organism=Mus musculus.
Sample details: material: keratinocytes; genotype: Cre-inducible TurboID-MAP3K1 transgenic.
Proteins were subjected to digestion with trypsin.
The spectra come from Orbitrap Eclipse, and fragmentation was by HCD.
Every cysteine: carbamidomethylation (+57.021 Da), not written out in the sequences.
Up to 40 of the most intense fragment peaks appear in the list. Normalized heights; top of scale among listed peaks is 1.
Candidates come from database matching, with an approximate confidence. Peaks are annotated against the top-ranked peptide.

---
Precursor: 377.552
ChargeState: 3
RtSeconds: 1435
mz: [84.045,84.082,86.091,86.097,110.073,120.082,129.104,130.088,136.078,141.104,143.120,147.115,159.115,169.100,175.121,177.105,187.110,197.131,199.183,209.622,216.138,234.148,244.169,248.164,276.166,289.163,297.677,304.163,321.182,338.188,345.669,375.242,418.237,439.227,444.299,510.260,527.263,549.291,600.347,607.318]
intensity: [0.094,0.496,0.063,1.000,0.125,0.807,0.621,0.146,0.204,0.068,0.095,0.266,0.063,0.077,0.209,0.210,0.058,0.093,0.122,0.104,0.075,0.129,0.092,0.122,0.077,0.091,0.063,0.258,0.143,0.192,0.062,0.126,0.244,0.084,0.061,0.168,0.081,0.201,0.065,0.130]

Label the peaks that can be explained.
86.097: immonium L/I, 129.104: y1-18, 84.082: immonium K-17, 147.115: y1, 418.237: y4, 130.088: y1-17, 321.182: y3, 234.148: y2, 209.622: y4^2+, 216.138: y2-18, 600.347: b6

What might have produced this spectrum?
* ADKTIALPSSK, 99%

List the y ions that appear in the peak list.
y1, y2, y3 and y4.

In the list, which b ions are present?
b6.